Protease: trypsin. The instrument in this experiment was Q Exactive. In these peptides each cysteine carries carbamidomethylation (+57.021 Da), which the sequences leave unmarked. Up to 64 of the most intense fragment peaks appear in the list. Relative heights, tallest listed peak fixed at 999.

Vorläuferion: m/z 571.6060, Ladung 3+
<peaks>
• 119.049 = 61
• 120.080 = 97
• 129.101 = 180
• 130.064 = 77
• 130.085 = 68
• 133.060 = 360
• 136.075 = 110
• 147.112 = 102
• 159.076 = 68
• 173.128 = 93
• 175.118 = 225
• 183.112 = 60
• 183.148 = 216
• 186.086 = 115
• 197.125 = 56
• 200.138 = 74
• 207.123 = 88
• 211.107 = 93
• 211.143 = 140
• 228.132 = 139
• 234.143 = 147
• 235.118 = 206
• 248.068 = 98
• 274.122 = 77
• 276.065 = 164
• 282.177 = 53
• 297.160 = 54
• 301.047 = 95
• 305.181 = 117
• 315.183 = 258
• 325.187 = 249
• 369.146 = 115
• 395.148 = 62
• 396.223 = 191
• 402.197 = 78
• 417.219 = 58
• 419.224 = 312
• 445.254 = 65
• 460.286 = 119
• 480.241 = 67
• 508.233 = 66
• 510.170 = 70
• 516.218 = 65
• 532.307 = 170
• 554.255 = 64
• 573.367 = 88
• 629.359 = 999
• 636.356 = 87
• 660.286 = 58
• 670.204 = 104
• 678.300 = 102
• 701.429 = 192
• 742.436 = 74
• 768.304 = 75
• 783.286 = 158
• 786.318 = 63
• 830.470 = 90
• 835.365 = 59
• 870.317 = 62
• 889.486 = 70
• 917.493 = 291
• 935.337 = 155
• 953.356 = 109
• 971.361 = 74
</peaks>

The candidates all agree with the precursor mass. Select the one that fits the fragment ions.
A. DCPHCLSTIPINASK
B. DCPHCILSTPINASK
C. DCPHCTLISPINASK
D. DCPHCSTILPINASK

Option A, DCPHCLSTIPINASK.

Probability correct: 99%
Fragment matches: y6 (629.359), y4 (419.224), y6^2+ (315.183), internal-PIN (325.187), internal-PINA (396.223), y1-18 (129.101), y5 (532.307), b2 (276.065), b6 (783.286), y2 (234.143), y3 (305.181), b8-18 (953.356), b5 (670.204), y1 (147.112), a2 (248.068), y4-17 (402.197), b8 (971.361), y7 (742.436), b4 (510.170), y1-17 (130.085), internal-PHCL (508.233), internal-CPH (395.148), b7 (870.317)